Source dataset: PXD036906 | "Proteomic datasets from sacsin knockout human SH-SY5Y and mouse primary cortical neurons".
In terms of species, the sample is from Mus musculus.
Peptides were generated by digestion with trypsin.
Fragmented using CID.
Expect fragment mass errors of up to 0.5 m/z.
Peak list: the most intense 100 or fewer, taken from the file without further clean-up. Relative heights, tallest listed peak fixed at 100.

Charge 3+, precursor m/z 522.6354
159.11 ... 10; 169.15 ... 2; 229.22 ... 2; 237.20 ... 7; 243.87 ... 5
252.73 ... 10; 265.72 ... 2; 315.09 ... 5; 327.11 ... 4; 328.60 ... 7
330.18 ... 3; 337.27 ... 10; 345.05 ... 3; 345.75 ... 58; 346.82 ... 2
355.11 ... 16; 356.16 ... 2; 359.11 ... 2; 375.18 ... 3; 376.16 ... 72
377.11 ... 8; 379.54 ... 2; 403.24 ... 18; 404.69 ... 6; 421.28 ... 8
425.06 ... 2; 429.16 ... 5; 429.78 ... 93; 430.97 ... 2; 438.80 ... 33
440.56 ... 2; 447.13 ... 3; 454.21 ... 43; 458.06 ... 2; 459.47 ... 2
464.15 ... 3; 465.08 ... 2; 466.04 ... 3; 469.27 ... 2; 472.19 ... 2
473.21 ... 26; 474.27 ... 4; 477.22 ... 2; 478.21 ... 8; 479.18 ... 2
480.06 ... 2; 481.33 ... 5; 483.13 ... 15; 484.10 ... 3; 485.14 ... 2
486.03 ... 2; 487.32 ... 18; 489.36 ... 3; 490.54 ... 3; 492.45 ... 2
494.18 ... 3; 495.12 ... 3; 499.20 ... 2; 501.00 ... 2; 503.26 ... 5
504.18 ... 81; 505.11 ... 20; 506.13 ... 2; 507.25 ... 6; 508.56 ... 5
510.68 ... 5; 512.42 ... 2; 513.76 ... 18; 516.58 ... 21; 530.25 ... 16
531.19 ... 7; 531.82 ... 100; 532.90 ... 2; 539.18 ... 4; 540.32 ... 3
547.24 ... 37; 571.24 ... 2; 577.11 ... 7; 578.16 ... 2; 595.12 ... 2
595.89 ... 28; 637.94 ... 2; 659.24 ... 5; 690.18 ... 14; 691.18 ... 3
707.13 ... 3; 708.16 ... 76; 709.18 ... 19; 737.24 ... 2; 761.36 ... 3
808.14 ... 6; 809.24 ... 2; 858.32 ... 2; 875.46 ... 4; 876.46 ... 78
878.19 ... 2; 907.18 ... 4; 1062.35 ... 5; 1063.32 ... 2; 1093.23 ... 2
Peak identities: y1 (376.16) | y2 (504.18) | y2^2 (252.73) | y3 (690.18) | y4 (761.36) | y5^2 (429.78) | b2 (464.15) | b3 (577.11) | b4 (708.16) | b4^2 (355.11) | b5^2 (403.24) | b6 (876.46) | b6^2 (438.80) | b7 (1062.35) | b7^2 (531.82) | b8^2 (595.89) | b4-H2O^2 or y3^2 (345.75) | p-H2O^3 (516.58) | Imm-W (159.11) | y2 isotope (505.11) | b3 isotope (578.16) | y3 isotope (691.18) | b4 isotope (709.18) | b7 isotope (1063.32)
Proposed sequence: [+229.1629]-FSIMPAWQK[+229.1629] - 0.99
Mods: a TMT 6/10/11-plex tag on the N-terminus and a TMT 6/10/11-plex tag on K9; Elemental formula: C69[13C]8H118N14[15N]2O16S; Monoisotopic mass: 1564.8842 Da; Backbone bonds with an ion: 7 of 8; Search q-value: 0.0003; Protein match: Capping protein-inhibiting regulator of actin dynamics (Cracd, Q5PR69); Protein positions: 790-798; Observed mass: 1564.884 Da; Stretches of unproven order: F1-S2